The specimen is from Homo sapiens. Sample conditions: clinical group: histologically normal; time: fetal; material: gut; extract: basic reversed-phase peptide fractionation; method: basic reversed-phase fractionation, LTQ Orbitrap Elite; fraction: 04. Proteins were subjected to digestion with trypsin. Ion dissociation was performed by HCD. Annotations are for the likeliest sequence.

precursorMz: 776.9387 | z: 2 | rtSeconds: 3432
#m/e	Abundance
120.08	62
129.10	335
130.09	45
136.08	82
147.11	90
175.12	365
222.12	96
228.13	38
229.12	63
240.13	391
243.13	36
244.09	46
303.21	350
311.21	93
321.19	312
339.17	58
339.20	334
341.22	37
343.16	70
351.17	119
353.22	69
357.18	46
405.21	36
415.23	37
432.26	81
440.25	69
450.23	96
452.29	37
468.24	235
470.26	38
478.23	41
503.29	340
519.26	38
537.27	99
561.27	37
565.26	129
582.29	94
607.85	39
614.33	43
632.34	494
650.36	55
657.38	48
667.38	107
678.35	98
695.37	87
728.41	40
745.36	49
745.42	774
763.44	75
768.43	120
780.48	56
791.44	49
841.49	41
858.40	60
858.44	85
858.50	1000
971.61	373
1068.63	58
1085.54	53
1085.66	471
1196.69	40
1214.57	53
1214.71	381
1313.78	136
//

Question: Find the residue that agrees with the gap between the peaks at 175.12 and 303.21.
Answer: Gap: 128.09 | Match: lysine (K) | Residue mass: 128.09

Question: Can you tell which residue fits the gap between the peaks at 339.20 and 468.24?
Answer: The residue mass of glutamate (E) is 129.04, which matches the gap of 129.04.

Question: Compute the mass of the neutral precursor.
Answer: Result 1551.863 Da; calc: (m/z − 1.00728) × 2.

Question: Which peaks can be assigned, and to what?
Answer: 175.12 is y1 +R, 303.21 is y2 +K, 432.26 is y3 +E, 503.29 is y4 +A, 632.34 is y5 +E, 745.42 is y6 +L, 858.50 is y7 +L, 607.85 is y10²⁺ +ENL, 240.13 is b2 +(pyro)-QK, 339.20 is b3 +V, 468.24 is b4 +E, 582.29 is b5 +N, 695.37 is b6 +L, 415.23 is y3-NH3, 614.33 is y5-H2O, 222.12 is b2-H2O, 321.19 is b3-H2O, 450.23 is b4-H2O, 565.26 is b5-NH3, 678.35 is b6-NH3, 311.21 is a3, 440.25 is a4, 667.38 is a6, 768.43 is p-NH3²⁺, 228.13 is int(NL), 229.12 is int(VE), 243.13 is int(LE), 244.09 is int(EN), 339.17 is int(ENL-H2O), 341.22 is int(NLL), 343.16 is int(VEN), 357.18 is int(ENL), 470.26 is int(ENLL)

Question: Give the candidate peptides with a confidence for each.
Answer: {"(pyro)-QKVENLLLEAEKR": "confident"}